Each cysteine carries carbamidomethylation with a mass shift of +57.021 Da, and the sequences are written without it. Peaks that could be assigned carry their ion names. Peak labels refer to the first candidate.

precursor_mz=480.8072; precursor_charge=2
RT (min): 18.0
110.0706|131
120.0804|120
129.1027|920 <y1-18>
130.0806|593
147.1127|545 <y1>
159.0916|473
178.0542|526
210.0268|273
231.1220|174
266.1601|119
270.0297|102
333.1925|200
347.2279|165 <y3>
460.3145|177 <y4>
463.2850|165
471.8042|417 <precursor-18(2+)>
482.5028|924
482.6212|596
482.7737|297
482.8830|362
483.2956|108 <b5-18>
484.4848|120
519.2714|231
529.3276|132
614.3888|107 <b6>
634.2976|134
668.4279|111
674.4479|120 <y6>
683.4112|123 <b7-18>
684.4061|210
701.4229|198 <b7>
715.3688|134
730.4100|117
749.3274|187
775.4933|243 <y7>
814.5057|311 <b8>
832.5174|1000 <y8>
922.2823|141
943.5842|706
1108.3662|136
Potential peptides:
1) KGTTILSLK (confidence 50%)
2) KGTTLLSLK (confidence 50%)
The I/L forms fit the peaks equally well.
Precursor neutral mass: 959.600 Da

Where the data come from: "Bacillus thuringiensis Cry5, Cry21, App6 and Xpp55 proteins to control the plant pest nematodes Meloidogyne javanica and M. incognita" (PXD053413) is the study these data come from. The sample was taken from Bacillus thuringiensis. Enzyme: trypsin. Mass spectrometer: TripleTOF 6600.